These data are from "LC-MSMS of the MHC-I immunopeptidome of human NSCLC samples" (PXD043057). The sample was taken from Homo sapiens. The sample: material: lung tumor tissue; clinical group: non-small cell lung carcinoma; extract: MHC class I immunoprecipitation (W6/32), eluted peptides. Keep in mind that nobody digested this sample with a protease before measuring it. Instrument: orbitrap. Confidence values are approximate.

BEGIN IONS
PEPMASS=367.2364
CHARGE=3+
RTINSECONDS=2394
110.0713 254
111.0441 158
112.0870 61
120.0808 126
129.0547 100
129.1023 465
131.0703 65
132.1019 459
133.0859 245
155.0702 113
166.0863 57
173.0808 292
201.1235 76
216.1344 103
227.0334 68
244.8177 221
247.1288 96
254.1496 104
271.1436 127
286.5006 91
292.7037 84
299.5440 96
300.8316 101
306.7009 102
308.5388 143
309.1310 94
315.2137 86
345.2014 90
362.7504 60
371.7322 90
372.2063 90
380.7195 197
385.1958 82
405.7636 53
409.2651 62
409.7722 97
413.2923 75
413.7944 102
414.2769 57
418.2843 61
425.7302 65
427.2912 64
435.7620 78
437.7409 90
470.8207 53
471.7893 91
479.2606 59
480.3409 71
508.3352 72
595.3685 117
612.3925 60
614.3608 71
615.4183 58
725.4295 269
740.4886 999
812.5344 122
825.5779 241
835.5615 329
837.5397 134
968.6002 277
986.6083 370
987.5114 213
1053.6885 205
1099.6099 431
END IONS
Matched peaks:
740.4886,b(6)
132.1019,y(1)
835.5615,b(7)-H2O
968.6002,b(8)
595.3685,b(5)-NH3
306.7009,b(5)++
247.1288,y(2)
508.3352,b(4)-NH3
427.2912,b(7)++
409.2651,b(3)-NH3
418.2843,b(7)-H2O++
112.0870,Imm-R-NH3
612.3925,b(5)
Putative peptide: RRLVSKLDL (near certain)
Error: +0.0 ppm; Backbone bonds with an ion: 4 of 8; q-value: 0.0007; Organism: Homo sapiens; Neutral mass: 1098.687 Da; Order not shown by the fragments: R1-S5